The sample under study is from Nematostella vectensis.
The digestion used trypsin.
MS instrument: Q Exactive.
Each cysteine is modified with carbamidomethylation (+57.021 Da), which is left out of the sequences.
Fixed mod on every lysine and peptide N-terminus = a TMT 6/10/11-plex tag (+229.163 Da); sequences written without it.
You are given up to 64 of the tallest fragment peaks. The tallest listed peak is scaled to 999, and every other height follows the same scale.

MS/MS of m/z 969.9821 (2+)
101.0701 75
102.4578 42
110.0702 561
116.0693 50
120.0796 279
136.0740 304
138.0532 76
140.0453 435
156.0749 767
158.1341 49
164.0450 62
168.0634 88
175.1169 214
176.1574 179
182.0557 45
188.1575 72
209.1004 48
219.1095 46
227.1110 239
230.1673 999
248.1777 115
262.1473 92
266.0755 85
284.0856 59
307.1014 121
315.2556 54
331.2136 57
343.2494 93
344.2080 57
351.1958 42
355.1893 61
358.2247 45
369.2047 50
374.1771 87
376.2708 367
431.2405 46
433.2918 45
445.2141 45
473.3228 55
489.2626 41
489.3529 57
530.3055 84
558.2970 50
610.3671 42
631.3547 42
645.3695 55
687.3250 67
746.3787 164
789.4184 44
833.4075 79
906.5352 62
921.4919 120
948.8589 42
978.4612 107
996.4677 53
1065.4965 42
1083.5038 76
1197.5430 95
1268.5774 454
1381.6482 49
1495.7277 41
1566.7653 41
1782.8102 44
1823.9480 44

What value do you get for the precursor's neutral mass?
Applying (m/z − 1.00728) × 2 yields 1937.950 Da.

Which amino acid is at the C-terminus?
H, that is, histidine.

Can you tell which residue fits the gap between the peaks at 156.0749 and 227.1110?
The spacing of 71.0361 matches alanine (A), whose residue mass is 71.0371.

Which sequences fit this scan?
NSVTDSYSNAILAFAH
ID confidence: 0.99

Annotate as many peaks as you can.
156.0749 [y(1) +H] | 227.1110 [y(2) +A] | 374.1771 [y(3) +F] | 445.2141 [y(4) +A] | 558.2970 [y(5) +L] | 344.2080 [b(1) +N] | 431.2405 [b(2) +S] | 530.3055 [b(3) +V] | 631.3547 [b(4) +T] | 746.3787 [b(5) +D] | 833.4075 [b(6) +S] | 996.4677 [b(7) +Y] | 1083.5038 [b(8) +S] | 1197.5430 [b(9) +N] | 1268.5774 [b(10) +A] | 1381.6482 [b(11) +I] | 209.1004 [y(2)-18] | 978.4612 [b(7)-18] | 1065.4965 [b(8)-18] | 219.1095 [int. AF] | 110.0702 [imm(H)] | 120.0796 [imm(F)] | 136.0740 [imm(Y)] | 230.1673 [cleaved tag]

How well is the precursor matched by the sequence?
Since the calculated m/z is 969.9916, the error works out to -9.8 ppm.

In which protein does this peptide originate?
Alpha-macroglobulin receptor-binding domain-containing protein (NEMVEDRAFT_v1g11150, A7SSB9), residues 230 to 245 (not unique: other genes encoding it, 1).

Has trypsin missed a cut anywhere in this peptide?
Missed sites: 0.